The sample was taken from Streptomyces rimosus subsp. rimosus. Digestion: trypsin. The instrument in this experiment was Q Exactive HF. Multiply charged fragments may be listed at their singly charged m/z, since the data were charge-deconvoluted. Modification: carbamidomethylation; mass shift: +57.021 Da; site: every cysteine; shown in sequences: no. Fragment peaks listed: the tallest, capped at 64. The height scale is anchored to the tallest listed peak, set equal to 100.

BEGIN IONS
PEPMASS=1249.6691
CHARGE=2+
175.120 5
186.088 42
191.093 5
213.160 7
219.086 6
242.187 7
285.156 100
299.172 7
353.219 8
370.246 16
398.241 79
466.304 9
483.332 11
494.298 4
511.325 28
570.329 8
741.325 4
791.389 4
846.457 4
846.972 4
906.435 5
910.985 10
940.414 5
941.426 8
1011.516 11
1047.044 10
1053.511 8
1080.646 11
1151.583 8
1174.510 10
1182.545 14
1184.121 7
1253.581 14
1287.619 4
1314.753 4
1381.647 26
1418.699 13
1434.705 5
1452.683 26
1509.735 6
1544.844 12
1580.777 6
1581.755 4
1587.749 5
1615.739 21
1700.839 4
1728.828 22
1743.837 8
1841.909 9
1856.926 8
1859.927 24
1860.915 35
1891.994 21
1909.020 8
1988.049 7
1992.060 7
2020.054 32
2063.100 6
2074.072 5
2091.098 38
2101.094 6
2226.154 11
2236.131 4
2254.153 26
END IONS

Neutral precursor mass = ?
2497.324 Da, which is the difference m/z − 1.00728 multiplied by 2.

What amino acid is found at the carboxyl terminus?
Leucine or isoleucine (L/I)

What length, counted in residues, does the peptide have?
It has 23 residues.

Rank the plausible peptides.
GQVIIKPGSVTPHTEFEAQAYIL - near certain, 99%

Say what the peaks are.
186.088: b2, 213.160: int VI, 242.187: int IK, 285.156: b3, 370.246: a4, 398.241: b4, 483.332: a5, 494.298: b5-NH3, 511.325: b5, 741.325: int PHTEFE, 846.457: b16 2+, 910.985: b17 2+, 1080.646: b11, 1184.121: b22 2+, 1314.753: b13, 1418.699: y12, 1544.844: b15, 1841.909: y17-H2O, 1859.927: y17, 1860.915: y17 iso1, 1891.994: b18, 1992.060: a19, 2020.054: b19, 2063.100: a20, 2074.072: b20-NH3, 2091.098: b20, 2101.094: y19, 2226.154: a21, 2236.131: b21-H2O, 2254.153: b21

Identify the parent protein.
Elongation factor Tu (tuf2, A0ABY3Z539), residues 293 to 315.

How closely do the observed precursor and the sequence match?
The m/z calculates to 1249.6681, so the error is +0.8 ppm.

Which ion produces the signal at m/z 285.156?
For m/z 285.156, the assignment is b3: the first 3 residues (GQV), charge 1+.

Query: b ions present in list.
b2, b3, b4, b5, b11, b13, b15, b16, b17, b18, b19, b20, b21 and b22.